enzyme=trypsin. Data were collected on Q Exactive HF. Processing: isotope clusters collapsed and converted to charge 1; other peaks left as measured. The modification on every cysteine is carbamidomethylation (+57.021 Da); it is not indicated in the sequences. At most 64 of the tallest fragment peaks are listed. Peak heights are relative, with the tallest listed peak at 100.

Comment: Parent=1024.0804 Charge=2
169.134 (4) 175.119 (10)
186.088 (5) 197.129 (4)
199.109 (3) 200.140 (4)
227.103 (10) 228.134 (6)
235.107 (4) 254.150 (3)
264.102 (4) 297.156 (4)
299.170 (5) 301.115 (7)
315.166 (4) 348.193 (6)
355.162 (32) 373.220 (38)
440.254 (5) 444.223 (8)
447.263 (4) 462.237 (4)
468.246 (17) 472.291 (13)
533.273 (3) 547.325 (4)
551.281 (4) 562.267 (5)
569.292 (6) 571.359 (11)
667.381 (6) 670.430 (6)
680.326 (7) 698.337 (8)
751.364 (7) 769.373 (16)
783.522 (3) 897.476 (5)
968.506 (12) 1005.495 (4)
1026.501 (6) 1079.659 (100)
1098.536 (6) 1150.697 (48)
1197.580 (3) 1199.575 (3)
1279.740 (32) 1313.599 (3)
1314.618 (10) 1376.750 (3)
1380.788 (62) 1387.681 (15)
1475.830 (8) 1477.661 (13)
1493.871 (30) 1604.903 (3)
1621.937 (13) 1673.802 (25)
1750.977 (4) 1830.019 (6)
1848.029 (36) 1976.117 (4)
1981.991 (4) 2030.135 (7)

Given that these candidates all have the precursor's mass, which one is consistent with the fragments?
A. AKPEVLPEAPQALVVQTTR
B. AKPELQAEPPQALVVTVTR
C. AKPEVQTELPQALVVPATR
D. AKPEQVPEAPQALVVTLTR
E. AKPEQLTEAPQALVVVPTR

E: AKPEQLTEAPQALVVVPTR. Matching the b and y ions to the spectrum gives 6 for A, 8 for B, 6 for C, 7 for D and 18 for E.

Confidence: confident
Explained peaks:
| m/z | ion |
|---|---|
| 169.13 | int VP-CO |
| 175.12 | y1 |
| 197.13 | int VP |
| 199.11 | int PT |
| 200.14 | b2 |
| 227.10 | int PE |
| 297.16 | int APQ |
| 355.16 | int PEQ |
| 373.22 | y3 |
| 468.25 | int PEQL |
| 472.29 | y4 |
| 569.29 | int PEQLT |
| 571.36 | y5 |
| 667.38 | b6 |
| 670.43 | y6 |
| 698.34 | int PEQLTE |
| 897.48 | b8 |
| 968.51 | b9 |
| 1079.66 | y10 |
| 1150.70 | y11 |
| 1279.74 | y12 |
| 1380.79 | y13 |
| 1493.87 | y14 |
| 1604.90 | y15-NH3 |
| 1621.94 | y15 |
| 1750.98 | y16 |
| 1830.02 | y17-H2O |
| 1848.03 | y17 |
| 1976.12 | y18 |